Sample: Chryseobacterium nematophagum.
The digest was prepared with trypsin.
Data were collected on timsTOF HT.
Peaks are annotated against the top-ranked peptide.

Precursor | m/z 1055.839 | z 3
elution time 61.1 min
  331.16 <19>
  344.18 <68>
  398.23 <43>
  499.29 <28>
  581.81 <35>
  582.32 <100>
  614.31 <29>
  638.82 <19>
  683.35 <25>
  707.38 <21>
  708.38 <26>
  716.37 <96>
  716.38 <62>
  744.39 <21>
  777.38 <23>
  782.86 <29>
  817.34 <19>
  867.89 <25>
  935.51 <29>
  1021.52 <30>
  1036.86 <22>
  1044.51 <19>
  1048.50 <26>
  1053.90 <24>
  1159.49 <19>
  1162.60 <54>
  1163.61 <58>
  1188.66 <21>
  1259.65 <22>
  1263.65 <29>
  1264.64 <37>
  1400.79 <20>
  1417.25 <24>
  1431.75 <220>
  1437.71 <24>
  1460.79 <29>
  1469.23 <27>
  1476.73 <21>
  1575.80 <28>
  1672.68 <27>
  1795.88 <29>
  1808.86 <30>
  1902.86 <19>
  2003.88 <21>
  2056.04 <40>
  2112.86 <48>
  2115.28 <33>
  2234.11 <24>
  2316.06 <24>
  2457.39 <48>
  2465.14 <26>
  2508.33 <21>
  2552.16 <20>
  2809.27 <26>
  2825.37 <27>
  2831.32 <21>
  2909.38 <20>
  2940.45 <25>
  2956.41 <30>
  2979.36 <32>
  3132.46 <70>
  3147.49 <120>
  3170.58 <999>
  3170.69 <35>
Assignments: 398.23: b4, 499.29: b5, 581.81: y10(2+), 614.31: b6, 707.38: y13-18(2+), 716.37: y13(2+), 1048.50: y9-17, 1162.60: y10, 1263.65: y11, 1431.75: y13, 1575.80: y15, 1902.86: b19, 2003.88: b20, 2465.14: y23, 2552.16: y24
Top candidate: GNLITDSFDNNGDNLGSPATPEEVEAFLTK
Chance of being right: 90%
Modified residues: none
Elemental formula: C136H209N35O52
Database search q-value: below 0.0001
Organism: Chryseobacterium nematophagum
Residues whose order the peaks leave open: G1-I4, F8-L15, G16-S17, P18-A19, P21-K30